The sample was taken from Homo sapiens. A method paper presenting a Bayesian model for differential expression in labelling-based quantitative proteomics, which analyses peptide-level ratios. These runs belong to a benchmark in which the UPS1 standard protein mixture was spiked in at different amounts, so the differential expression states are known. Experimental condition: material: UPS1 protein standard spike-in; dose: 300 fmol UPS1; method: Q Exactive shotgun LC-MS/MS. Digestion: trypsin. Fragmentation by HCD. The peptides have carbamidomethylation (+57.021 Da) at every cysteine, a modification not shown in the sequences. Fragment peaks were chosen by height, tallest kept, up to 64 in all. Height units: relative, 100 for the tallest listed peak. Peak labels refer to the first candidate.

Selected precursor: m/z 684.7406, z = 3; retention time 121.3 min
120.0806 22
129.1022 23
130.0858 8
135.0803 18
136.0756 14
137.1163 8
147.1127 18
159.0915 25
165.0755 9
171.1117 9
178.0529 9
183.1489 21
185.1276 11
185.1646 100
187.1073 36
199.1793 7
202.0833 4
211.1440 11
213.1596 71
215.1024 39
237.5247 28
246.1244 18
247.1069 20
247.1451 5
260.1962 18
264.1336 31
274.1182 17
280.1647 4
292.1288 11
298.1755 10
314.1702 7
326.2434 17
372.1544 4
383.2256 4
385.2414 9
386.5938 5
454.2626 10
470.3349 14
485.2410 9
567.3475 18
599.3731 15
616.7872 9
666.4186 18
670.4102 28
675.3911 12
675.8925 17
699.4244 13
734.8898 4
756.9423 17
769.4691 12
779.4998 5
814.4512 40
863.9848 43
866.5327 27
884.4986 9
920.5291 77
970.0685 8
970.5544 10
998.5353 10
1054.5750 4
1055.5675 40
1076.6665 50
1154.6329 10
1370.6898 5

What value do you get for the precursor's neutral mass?
Evaluating 3 × (m/z − 1.00728) gives 2051.200 Da.

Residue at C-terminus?
Lysine [K].

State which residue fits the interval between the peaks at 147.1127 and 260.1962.
The gap amounts to 113.0835; the matching residue is leucine or isoleucine (L/I) at residue mass 113.0841.

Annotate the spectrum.
129.1022 (y(1)-H2O), 130.0858 (y(1)-NH3), 147.1127 (y(1)), 185.1646 (a(2)), 213.1596 (b(2)), 260.1962 (y(2)), 280.1647 (int(ISP-H2O)), 298.1755 (int(ISP)), 326.2434 (b(3)), 470.3349 (y(4)), 599.3731 (y(11)++), 699.4244 (y(13)++), 756.9423 (y(14)++), 814.4512 (y(15)++), 863.9848 (y(16)++), 920.5291 (y(17)++), 970.0685 (y(18)++)

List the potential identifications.
IVLVDDSIVRGNTISPIIK
Probability: 99%

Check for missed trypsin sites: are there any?
Missed sites: 1, after R10.

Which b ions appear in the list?
b2 and b3.